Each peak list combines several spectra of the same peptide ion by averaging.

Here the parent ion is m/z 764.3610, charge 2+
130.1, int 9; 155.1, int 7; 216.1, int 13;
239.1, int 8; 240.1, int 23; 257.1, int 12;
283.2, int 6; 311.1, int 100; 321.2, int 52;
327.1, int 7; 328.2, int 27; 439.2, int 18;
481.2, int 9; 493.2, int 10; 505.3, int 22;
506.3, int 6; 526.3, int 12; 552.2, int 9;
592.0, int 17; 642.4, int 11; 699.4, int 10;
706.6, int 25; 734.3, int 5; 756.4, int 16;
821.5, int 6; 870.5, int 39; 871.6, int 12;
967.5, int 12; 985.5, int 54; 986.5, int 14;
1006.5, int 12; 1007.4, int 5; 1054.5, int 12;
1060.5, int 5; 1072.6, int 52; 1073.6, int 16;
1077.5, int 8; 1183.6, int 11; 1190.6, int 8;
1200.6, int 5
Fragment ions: y3 at 321.2, y5 at 505.3, y6 at 642.4, y7 at 699.4, y8 at 756.4, y10 at 870.5, y11 at 985.5, y11(2+) at 493.2, y12 at 1072.6, y13 at 1200.6, b3 at 328.2, y1-NH3 at 130.1, y2-H2O at 216.1, y11-H2O at 967.5, y12-H2O at 1054.5, y13-NH3 at 1183.6, y13-H2O(2+) at 592.0, b3-NH3 at 311.1, b4-NH3 at 439.2, b5-NH3 at 526.3, b11-NH3 at 1006.5, b12-NH3 at 1077.5, b13-NH3 at 1190.6, y5 isotope at 506.3, y10 isotope at 871.6, y11 isotope at 986.5, b11-NH3 isotope at 1007.4, y12 isotope at 1073.6
Possible identities: {"QAQQSN[+0.9840]GGGGHALSSK": "strong, 95%"}
Modified residues: deamidation on N6 | Explained intensity: 83% | Bond coverage: 9 of 15 | Residues the ladder does not order: Q1-Q3, A12-L13, S14-K16

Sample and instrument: The sample under study is from Zea mays. Precursors were fragmented using HCD. The fragment scans are low resolution (about ±0.5 m/z).